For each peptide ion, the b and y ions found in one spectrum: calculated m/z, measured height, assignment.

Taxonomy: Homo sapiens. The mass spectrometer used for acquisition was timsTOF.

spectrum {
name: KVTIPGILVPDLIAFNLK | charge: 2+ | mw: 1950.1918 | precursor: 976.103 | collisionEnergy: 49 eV
peak_mz	Abund	label
442.3024	100	b4
596.3766	56	b6
705.4294	47	y6
921.6132	71	b9
1030.5931	70	y9
1509.9039	23	y14
}

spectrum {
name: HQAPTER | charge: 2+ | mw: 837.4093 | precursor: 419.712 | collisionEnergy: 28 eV
peak_mz	Abund	label
266.1248	37	b2
337.1619	61	b3
502.2620	24	y4
573.2991	39	y5
664.3049	20	b6
701.3577	100	y6
}

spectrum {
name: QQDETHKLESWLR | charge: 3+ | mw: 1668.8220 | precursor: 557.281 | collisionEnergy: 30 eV
peak_mz	Abund	label
257.1244	41	b2
288.2030	52	y2
466.2716	84	y7++
474.2823	53	y3
534.8011	68	y8++
561.3143	100	y4
585.3250	83	y9++
598.7808	6	b10++
649.8462	35	y10++
690.3569	40	y5
707.3597	27	y11++
771.3890	45	y12++
803.4410	77	y6
931.5359	37	y7
}

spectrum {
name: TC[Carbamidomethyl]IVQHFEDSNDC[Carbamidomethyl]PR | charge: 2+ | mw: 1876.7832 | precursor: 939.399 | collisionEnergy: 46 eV
peak_mz	Abund	label
262.0856	83	b2
432.2024	71	y3
474.2381	100	b4
739.3556	68	b6
748.3043	22	y6
863.3312	36	y7
886.4240	54	b7
992.3738	58	y8
1015.4666	8	b8
1139.4423	56	y9
1276.5011	39	y10
1404.5597	27	y11
}

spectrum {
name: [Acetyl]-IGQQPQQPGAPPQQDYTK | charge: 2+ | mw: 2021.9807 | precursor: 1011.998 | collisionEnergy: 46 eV
peak_mz	Abund	label
411.2238	68	y3
526.2507	26	y4
654.3093	65	y5
822.4105	42	b7
879.4207	32	y7
919.4632	81	b8
976.4734	100	y8
976.4847	47	b9
1047.5105	22	y9
1047.5217	22	b10
1201.5848	28	y11
1329.6433	32	y12
1497.7445	9	b14
1554.7548	31	y14
}

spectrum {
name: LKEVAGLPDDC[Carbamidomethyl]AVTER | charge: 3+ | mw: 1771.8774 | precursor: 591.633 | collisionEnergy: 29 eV
peak_mz	Abund	label
368.1763	51	y6++
405.2092	32	y3
470.2973	41	b4
504.2776	30	y4
519.7769	44	b10++
531.7297	100	y9++
541.3344	32	b5
575.3148	41	y5
598.3559	22	b6
599.7922	47	b11++
711.4399	65	b7
735.3454	61	y6
850.3723	37	y7
923.5197	19	b9
965.3993	31	y8
1038.5466	11	b10
1062.4520	50	y9
}

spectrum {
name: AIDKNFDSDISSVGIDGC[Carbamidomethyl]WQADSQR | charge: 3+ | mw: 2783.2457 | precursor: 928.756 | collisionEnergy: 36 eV
peak_mz	Abund	label
505.2365	34	y4
576.2736	72	y5
611.7489	88	y10++
689.3617	39	b6
696.8017	78	y12++
704.3322	100	y6
804.3887	49	b7
891.4207	43	b8
1006.4476	29	b9
1104.9969	24	b20++
1107.4636	39	y9
1222.4906	27	y10
}

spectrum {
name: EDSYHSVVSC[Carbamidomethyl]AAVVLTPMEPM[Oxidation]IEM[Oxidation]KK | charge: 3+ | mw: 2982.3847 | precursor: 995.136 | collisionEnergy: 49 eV
peak_mz	Abund	label
551.2858	44	y4
740.3665	85	y12++
839.4348	62	y14++
874.9534	54	y15++
908.4580	100	y7
990.4873	65	y17++
1038.4742	25	b19++
1265.5939	35	y10
1281.5817	46	b23++
1479.7256	35	y12
}

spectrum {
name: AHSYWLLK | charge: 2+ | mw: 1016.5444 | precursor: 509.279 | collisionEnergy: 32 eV
peak_mz	Abund	label
296.1353	77	b3
459.1987	100	b4
559.3602	39	y4
645.2780	70	b5
758.3621	44	b6
809.4556	59	y6
}